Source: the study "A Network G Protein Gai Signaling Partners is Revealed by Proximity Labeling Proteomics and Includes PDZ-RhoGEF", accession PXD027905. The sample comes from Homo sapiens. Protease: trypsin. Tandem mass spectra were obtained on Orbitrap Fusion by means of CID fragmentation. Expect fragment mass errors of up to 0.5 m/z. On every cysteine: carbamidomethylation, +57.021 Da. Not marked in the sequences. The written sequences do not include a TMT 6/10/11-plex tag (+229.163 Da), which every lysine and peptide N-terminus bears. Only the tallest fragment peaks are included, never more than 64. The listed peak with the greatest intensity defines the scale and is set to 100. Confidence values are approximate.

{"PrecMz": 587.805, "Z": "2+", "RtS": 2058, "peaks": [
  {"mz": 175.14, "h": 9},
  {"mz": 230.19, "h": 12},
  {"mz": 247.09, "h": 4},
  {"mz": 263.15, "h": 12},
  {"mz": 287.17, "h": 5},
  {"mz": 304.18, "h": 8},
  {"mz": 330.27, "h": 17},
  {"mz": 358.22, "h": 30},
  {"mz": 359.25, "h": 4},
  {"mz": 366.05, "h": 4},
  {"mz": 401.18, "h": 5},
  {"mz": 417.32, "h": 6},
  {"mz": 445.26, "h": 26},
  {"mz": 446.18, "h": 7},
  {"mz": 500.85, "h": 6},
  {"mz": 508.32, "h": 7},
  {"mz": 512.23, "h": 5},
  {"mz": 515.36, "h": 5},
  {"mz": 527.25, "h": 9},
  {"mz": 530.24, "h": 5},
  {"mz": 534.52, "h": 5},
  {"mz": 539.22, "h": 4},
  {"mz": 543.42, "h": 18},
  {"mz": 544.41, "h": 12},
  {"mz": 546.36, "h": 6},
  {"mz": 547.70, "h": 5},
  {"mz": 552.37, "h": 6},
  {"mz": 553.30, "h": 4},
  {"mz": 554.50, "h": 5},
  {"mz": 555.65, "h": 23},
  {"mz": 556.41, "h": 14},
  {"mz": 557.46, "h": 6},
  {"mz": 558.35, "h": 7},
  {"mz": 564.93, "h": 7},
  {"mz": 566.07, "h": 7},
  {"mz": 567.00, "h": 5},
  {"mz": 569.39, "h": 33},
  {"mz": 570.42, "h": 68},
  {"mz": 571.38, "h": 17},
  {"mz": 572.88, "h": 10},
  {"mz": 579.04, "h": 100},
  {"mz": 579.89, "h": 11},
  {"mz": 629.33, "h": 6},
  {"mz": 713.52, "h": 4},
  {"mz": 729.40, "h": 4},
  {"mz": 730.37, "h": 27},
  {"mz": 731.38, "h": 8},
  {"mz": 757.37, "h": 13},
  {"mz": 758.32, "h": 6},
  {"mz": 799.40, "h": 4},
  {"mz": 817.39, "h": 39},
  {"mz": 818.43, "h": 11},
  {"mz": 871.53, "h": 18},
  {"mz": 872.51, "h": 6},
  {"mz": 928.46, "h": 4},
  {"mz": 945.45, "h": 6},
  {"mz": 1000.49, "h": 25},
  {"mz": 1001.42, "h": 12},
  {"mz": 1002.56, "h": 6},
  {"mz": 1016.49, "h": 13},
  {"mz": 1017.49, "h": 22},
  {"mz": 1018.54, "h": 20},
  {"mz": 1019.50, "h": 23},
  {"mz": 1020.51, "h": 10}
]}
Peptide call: QSPSQNER - 98%
Modifications: only the fixed ones; From protein: Adenomatous polyposis coli protein (APC, P25054); Taxon: Homo sapiens; Precursor neutral mass: 1173.595 Da
Fragment annotation:
ion	m/z
y1	175.14
y2-NH3	287.17
y2	304.18
a1	330.27
b1	358.22
b1 iso1	359.25
y3-NH3	401.18
a2	417.32
b2	445.26
b2 iso1	446.18
y4	546.36
precursor-H2O++	579.04
b4	629.33
a5	729.40
y6	730.37
y6 iso1	731.38
b5	757.37
b5 iso1	758.32
y7-H2O	799.40
y7	817.39
y7 iso1	818.43
b6	871.53
b6 iso1	872.51
b7	1000.49
b7 iso1	1001.42